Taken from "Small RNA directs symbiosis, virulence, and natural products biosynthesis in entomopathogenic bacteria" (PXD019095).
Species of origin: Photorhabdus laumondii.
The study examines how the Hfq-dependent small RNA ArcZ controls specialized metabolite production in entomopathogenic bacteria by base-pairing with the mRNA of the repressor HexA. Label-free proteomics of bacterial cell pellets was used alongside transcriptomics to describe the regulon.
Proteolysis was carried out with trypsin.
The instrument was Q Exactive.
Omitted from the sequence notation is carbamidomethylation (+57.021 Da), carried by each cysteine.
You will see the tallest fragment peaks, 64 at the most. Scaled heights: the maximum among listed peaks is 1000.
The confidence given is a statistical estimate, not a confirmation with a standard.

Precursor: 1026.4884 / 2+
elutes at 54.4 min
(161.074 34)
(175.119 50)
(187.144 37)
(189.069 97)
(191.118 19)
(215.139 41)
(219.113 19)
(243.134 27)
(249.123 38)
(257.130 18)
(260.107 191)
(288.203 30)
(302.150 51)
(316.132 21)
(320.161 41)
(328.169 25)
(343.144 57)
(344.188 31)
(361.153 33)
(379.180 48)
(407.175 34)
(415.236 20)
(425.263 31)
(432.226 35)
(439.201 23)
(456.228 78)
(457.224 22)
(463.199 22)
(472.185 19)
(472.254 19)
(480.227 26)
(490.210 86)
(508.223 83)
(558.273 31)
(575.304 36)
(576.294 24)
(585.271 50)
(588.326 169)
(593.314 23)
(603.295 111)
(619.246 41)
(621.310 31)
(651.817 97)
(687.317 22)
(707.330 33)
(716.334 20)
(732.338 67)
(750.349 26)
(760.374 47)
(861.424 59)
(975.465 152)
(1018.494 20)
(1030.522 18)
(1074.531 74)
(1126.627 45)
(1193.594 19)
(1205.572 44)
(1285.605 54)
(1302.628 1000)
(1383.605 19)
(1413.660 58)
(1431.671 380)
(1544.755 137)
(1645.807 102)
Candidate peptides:
#1 GMAFTIEPMVNTGDYHIR, probability 0.99
Calculated mass: 2050.9605 Da
Precursor error: +0.9 ppm
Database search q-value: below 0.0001
Source protein: Methionine aminopeptidase (map, A0A6L9JJZ3)
Order taken from the database: G1-M2, G13-D14
Annotated peaks:
| m/z | ion |
|---|---|
| 1302.628 | y11 |
| 1431.671 | y12 |
| 260.107 | b3 |
| 588.326 | y4 |
| 975.465 | y8 |
| 1544.755 | y13 |
| 603.295 | y10^2+ |
| 1645.807 | y14 |
| 651.817 | y11^2+ |
| 189.069 | b2 |
| 490.210 | b5-H2O |
| 508.223 | b5 |
| 1074.531 | y9 |
| 732.338 | b7-H2O |
| 861.424 | y7 |
| 1413.660 | y12-H2O |
| 1285.605 | y11-NH3 |
| 302.150 | AFT-H2O internal |
| 175.119 | y1 |
| 379.180 | a4 |
| 760.374 | y6 |
| 1205.572 | y10 |
| 215.139 | TI internal |
| 320.161 | AFT internal |
| 249.123 | FT internal |
| 187.144 | TI-CO internal |
| 161.074 | a2 |
| 407.175 | b4 |
| 707.330 | y12-H2O^2+ |
| 621.310 | b6 |
| 425.263 | y3 |
| 344.188 | TIE internal |
| 288.203 | y2 |
| 243.134 | IE internal |
| 750.349 | b7 |
| 480.227 | a5 |
| 328.169 | PMV internal |
| 593.314 | a6 |
| 716.334 | y12^2+ |
| 191.118 | AF-CO internal |
| 219.113 | AF internal |